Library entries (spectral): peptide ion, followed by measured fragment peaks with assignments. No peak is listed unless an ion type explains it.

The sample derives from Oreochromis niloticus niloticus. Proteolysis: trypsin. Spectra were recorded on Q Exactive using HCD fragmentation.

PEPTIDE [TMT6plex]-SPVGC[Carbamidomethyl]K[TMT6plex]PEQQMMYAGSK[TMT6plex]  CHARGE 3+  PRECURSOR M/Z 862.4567
(101.072, 3)(immonium Q) (136.076, 4)(immonium Y) (230.171, 100)(intact tag)
(289.208, 16)(a1) (317.203, 41)(b1) (376.277, 22)(y1)
(463.308, 10)(y2) (513.326, 6)(b3) (520.331, 29)(y3)
(544.322, 14)(b6 2+) (570.345, 3)(b4) (591.368, 23)(y4)
(657.369, 14)(b8 2+) (702.381, 4)(a5) (721.400, 12)(b9 2+)
(730.374, 5)(b5) (754.431, 20)(y5) (757.053, 4)(y16 3+)
(785.429, 17)(b10 2+) (850.948, 17)(b11 2+) (856.447, 4)(p-H2O 3+)
(856.785, 16)(p-NH3 3+) (885.473, 15)(y6) (916.466, 8)(b12 2+)
(916.967, 11)(b12 2+ isotope) (998.503, 7)(y7-H2O) (1016.513, 11)(y7)
(1037.020, 6)(y14 2+) (1062.025, 4)(b15 2+) (1135.083, 13)(y16 2+)
(1144.570, 6)(y8) (1498.718, 9)(y11)
Estimated confidence: very strong, 99%

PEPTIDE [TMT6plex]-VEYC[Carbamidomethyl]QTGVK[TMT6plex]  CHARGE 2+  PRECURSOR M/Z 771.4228
(101.071, 2)(immonium Q) (133.043, 3)(immonium C(cam)) (230.170, 100)(intact tag)
(301.244, 14)(a1) (329.238, 17)(b1) (376.275, 38)(y1)
(430.286, 23)(a2) (458.281, 22)(b2) (475.346, 4)(y2)
(532.365, 19)(y3) (593.350, 5)(a3) (621.345, 9)(b3)
(633.412, 12)(y4) (761.468, 7)(y5) (762.417, 3)(p-H2O 2+)
(762.914, 6)(p-NH3 2+) (781.375, 5)(b4) (909.433, 3)(b5)
(921.500, 6)(y6) (1010.477, 5)(b6) (1067.499, 7)(b7)
(1084.564, 9)(y7) (1166.566, 6)(b8) (1213.603, 9)(y8)
Estimated confidence: very strong, 99%

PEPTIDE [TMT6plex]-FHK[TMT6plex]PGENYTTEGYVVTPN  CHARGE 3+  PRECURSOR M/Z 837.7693
(102.055, 2)(immonium E) (110.071, 7)(immonium H) (133.061, 13)(y1)
(136.076, 33)(immonium Y) (171.113, 5)(int TP-CO) (199.108, 6)(int TP)
(201.123, 5)(int VT) (213.087, 17)(y2-NH3) (230.113, 100)(y2)
(230.170, 32)(intact tag) (288.119, 3)(int TEG) (314.135, 2)(y3-NH3)
(331.161, 13)(y3) (349.244, 3)(a1) (377.238, 7)(b1)
(436.281, 8)(b3 2+) (486.301, 2)(a2) (495.324, 2)(int HK[TMT6plex])
(513.318, 2)(b5 2+) (514.297, 7)(b2) (577.839, 4)(b6 2+)
(634.861, 9)(b7 2+) (716.391, 9)(b8 2+) (757.910, 6)(b9-H2O 2+)
(766.916, 8)(b9 2+) (808.435, 5)(b10-H2O 2+) (817.440, 6)(b10 2+)
(843.558, 3)(a3) (871.554, 13)(b3) (872.951, 2)(b11-H2O 2+)
(873.456, 4)(b11-H2O 2+ isotope) (881.960, 11)(b11 2+) (901.468, 4)(b12-H2O 2+)
(910.471, 38)(b12 2+) (992.002, 16)(b13 2+) (1041.536, 6)(b14 2+)
Estimated confidence: very strong, 99%